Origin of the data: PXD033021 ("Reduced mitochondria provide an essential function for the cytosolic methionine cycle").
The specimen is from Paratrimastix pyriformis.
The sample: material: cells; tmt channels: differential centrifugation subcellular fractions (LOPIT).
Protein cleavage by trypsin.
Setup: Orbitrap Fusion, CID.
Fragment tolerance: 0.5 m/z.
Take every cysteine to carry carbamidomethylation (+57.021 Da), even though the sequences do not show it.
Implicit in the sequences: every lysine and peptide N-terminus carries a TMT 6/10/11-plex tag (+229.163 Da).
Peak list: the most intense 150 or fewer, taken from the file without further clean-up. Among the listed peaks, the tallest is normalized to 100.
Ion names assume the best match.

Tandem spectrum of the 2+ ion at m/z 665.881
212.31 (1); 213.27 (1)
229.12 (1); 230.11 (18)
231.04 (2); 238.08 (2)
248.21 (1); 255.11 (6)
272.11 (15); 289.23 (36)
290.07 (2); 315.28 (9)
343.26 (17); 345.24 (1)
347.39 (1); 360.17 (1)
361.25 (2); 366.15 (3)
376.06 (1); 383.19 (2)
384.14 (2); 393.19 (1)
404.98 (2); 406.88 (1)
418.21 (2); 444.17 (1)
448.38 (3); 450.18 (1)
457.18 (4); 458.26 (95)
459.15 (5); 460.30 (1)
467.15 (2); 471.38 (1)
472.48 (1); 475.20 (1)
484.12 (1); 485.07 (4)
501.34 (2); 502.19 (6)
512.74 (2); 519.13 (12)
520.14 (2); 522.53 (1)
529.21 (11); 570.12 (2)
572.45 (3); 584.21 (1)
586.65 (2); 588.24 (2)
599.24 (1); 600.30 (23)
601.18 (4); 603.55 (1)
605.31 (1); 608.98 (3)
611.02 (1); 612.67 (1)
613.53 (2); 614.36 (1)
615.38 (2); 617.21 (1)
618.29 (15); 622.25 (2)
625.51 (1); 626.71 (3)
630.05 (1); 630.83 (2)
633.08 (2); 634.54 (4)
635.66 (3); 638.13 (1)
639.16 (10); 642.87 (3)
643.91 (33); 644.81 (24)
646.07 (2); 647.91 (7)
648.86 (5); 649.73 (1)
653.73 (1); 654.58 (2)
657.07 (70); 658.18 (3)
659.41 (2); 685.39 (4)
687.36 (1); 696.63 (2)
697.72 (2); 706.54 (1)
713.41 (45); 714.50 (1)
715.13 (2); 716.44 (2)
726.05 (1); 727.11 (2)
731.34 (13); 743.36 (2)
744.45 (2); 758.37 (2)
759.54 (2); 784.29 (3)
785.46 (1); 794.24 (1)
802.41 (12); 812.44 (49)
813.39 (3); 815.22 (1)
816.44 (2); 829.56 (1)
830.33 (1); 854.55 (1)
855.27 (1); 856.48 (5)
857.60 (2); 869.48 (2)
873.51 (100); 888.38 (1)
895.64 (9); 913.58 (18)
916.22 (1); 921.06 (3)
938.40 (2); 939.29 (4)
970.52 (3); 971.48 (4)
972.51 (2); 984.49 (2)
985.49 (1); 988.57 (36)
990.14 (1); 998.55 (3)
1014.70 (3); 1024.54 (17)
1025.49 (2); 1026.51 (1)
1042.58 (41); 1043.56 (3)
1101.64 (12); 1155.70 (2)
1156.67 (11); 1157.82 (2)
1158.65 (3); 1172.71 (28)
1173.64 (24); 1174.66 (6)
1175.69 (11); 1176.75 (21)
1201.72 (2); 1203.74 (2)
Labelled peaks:
ion	m/z
y8+	873.51
b2+	458.26
precursor-H2O++	657.07
b6+	812.44
b5+	713.41
b8+	1042.58
y2+	289.23
y9+	988.57
b4+	600.30
b7+	913.58
b1+	343.26
b8-H2O+	1024.54
y2-NH3+	272.11
y5+	618.29
y6+	731.34
y4+	519.13
y7+	802.41
b3+	529.21
b9+	1156.67
b7-H2O+	895.64
a1+	315.28
y4-NH3+	502.19
y8-NH3+	856.48
b2+ iso1	459.15
a5+	685.39
y9-NH3+	971.48
b8+ iso1	1043.56
y6++	366.15
b6+ iso1	813.39
y9-H2O+	970.52
y3+	418.21
y9-NH3+ iso1	972.51
y4+ iso1	520.14
b8-H2O+ iso1	1025.49
b9+ iso1	1157.82
y8-NH3+ iso1	857.60
b5+ iso1	714.50
Leading candidate: LDAALVTENR
ID confidence: 0.99
Modified residues: only the fixed ones
Backbone bonds with an ion: 9 of 9
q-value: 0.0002
Protein match: Riboflavin transporter 2 (PAPYR_1688, A0ABQ8US73)
Location: 449-458
Organism: Paratrimastix pyriformis
Precursor neutral mass: 1329.747 Da